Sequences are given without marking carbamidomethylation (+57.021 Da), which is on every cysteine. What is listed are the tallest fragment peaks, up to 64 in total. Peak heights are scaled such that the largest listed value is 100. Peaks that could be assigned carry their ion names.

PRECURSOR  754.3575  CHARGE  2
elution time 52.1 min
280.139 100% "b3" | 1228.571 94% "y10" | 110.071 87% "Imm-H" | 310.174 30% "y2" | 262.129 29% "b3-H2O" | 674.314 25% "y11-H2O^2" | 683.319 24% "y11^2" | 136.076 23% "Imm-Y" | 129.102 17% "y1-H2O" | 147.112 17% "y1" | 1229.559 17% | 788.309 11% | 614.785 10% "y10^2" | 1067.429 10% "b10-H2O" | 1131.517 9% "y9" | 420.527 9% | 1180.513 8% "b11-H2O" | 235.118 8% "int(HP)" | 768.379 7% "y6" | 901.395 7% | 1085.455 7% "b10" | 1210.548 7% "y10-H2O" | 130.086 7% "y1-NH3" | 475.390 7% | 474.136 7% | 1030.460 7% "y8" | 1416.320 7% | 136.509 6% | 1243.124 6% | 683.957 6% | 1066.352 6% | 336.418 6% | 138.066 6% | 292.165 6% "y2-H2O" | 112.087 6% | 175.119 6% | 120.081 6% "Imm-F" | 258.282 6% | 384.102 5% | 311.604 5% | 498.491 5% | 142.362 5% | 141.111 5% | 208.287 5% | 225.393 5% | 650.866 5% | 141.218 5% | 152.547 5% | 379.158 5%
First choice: AAHPTFDDETIYK 0.99
Chemical formula: C68H98N16O23
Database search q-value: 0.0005
Residues the ladder does not order: F6-D7, D8-T10

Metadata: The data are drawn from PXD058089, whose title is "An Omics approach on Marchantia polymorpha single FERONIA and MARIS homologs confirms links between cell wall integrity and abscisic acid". Sample source (organism): Marchantia polymorpha. Recorded for this sample: run type: fraction series; material: thallus with rhizoids; pooled conditions: Tak-1, Tak-2, Mpfer-1, Mpmri-1; extract: strong cation exchange fractionation; fraction: SCX fraction 6. Proteolysis was carried out with trypsin. Fragmentation was carried out by HCD, with Q Exactive Plus as the instrument.